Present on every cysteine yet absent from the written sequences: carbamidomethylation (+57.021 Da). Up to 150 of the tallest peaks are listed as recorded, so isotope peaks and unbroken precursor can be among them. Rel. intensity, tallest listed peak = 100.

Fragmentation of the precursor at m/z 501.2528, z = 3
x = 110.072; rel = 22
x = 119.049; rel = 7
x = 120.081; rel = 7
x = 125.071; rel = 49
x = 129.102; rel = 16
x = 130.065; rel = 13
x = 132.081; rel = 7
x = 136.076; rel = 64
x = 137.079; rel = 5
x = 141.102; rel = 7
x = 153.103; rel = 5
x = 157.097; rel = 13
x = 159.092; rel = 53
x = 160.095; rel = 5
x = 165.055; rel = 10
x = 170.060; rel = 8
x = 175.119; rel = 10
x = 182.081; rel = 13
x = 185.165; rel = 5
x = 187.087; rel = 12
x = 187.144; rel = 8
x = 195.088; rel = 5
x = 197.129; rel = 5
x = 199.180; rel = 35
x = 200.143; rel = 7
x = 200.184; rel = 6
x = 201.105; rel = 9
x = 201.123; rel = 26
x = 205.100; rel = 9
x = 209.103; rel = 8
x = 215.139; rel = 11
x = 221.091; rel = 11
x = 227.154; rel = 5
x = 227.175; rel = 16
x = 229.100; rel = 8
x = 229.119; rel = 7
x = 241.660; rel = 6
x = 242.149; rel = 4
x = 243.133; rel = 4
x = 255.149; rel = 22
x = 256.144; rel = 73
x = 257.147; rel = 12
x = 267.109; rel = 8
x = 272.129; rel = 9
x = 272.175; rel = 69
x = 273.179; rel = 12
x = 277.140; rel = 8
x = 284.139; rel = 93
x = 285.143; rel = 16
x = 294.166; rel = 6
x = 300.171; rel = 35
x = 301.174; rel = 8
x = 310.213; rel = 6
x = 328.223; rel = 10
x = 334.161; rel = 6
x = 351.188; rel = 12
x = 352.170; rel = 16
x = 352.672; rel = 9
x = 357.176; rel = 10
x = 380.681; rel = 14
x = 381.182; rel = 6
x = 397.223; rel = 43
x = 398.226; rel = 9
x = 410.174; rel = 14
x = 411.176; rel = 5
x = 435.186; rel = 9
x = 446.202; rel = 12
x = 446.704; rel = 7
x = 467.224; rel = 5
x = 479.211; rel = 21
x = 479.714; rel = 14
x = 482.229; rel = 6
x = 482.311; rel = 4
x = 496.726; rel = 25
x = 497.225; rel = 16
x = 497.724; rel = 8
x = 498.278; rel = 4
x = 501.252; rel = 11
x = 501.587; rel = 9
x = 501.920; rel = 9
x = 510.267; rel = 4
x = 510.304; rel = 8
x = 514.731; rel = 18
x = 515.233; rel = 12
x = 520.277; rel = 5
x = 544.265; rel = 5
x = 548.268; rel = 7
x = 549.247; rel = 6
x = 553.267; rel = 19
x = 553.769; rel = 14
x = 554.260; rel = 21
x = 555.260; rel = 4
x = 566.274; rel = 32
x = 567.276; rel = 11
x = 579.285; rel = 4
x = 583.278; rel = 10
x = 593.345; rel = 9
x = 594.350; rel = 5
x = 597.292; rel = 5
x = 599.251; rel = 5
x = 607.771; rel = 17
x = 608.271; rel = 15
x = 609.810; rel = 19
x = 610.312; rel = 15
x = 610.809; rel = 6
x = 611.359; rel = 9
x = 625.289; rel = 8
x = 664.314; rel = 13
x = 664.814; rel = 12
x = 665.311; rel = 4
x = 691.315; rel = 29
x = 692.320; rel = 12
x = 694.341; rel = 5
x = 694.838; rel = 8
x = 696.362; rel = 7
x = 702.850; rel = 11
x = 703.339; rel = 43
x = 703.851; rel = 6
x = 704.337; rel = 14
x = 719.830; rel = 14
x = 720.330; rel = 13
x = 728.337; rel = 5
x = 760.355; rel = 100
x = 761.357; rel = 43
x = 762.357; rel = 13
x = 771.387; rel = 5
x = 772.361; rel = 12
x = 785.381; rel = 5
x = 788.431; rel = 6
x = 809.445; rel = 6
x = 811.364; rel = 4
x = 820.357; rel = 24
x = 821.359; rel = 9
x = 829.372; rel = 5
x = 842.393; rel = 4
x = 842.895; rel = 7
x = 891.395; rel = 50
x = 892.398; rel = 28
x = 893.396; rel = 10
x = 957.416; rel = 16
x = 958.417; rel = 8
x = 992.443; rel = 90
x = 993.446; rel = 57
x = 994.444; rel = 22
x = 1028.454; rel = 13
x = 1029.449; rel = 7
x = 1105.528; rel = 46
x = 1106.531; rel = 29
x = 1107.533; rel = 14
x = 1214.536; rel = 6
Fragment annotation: 182.081 y1, 410.174 y3, 566.274 y4, 703.339 y5, 352.170 y5(2+), 760.355 y6, 380.681 y6(2+), 891.395 y7, 446.202 y7(2+), 992.443 y8, 496.726 y8(2+), 1105.528 y9, 553.267 y9(2+), 609.810 y10(2+), 702.850 y11(2+), 284.139 b2, 397.223 b3, 510.304 b4, 611.359 b5, 549.247 y4-NH3, 544.265 y9-H2O(2+), 694.341 y11-NH3(2+), 593.345 b5-H2O, 256.144 a2, 482.311 a4, 501.252 parent(3+), 187.144 internal IT-CO, 195.088 internal GH, 197.129 internal IT-H2O, 199.180 internal II-CO, 201.105 internal PM-CO, 215.139 internal IT, 227.175 internal II, 229.100 internal PM, 272.175 internal WI-CO, 294.166 internal HR, 300.171 internal WI, 310.213 internal IIT-H2O, 328.223 internal IIT, 351.188 internal GHR, 482.229 internal MGHR, 110.072 immonium H, 136.076 immonium Y, 159.092 immonium W, 137.079 immonium Y isotope, 160.095 immonium W isotope, 200.184 internal II-CO isotope, 257.147 a2 isotope, 273.179 internal WI-CO isotope, 285.143 b2 isotope, 301.174 internal WI isotope, 352.672 y5(2+) isotope, 381.182 y6(2+) isotope, 398.226 b3 isotope, 411.176 y3 isotope, 446.704 y7(2+) isotope, 497.225 y8(2+) isotope, 497.724 y8(2+) 2nd isotope, 501.587 parent(3+) isotope, 501.920 parent(3+) 2nd isotope, 553.769 y9(2+) isotope, 567.276 y4 isotope, 594.350 b5-H2O isotope, 610.312 y10(2+) isotope, 610.809 y10(2+) 2nd isotope, 694.838 y11-NH3(2+) isotope, 704.337 y5 isotope, 761.357 y6 isotope, 762.357 y6 2nd isotope, 892.398 y7 isotope, 893.396 y7 2nd isotope, 993.446 y8 isotope, 994.444 y8 2nd isotope, 1106.531 y9 isotope, 1107.533 y9 2nd isotope
Candidate: PWIITMGHRPMY
How sure: very strong, 99%
Modifications: none | Formula: C70H104N18O15S2 | Calculated monoisotopic mass: 1500.7370 Da | Mass error: -0.3 ppm | Bond coverage: 10 of 11 | Protein match: Acid phosphatase type 7 (ACP7, Q6ZNF0) | Measured neutral mass: 1500.737 Da | Order not fixed by the main ion series: P10-M11
Apparently also in the isolation window: YGVDLQLWAHEHSYER [z=4] - 175.119 y1, 221.091 b2, 435.186 b4, 467.224 y3, 548.268 b5, 554.260 y4, 691.315 y5, 820.357 y6, 957.416 y7, 1028.454 y8, 1214.536 y9

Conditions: Species of origin: Homo sapiens. Fragmentation | HCD.